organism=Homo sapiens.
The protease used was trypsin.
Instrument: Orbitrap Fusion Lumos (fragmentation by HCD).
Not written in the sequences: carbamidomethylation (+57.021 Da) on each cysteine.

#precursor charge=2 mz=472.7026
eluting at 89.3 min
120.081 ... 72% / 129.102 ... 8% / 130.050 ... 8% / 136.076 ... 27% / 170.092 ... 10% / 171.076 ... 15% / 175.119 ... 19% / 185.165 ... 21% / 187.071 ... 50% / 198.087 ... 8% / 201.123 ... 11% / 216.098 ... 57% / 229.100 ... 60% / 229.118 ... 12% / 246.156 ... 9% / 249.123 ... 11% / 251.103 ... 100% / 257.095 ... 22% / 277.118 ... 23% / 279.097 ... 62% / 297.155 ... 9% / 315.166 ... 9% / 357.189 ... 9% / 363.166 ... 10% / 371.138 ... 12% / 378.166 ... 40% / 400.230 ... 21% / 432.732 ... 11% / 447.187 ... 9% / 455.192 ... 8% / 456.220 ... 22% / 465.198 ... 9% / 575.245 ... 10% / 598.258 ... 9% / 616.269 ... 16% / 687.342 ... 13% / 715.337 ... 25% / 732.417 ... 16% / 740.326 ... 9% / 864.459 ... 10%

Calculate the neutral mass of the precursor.
943.391 Da; that is (m/z − 1.00728) times 2.

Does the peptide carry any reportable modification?
Modifications to report: none.

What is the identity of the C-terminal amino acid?
G (glycine).

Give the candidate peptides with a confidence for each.
DYVSQFEG (good, 95%)

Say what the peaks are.
251.10: a2, 120.08: imm. F, 279.10: b2, 216.10: SQ internal, 187.07: y2-H2O, 378.17: b3, 136.08: imm. Y, 277.12: FE internal, 249.12: FE-CO internal, 575.25: b5-H2O, 363.17: SQF internal, 740.33: b6, 465.20: b4, 315.17: VSQ internal, 447.19: b4-H2O, 297.16: VSQ-H2O internal, 198.09: SQ-H2O internal

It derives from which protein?
Apolipoprotein A-I (APOA1, P02647), residues 52 to 59.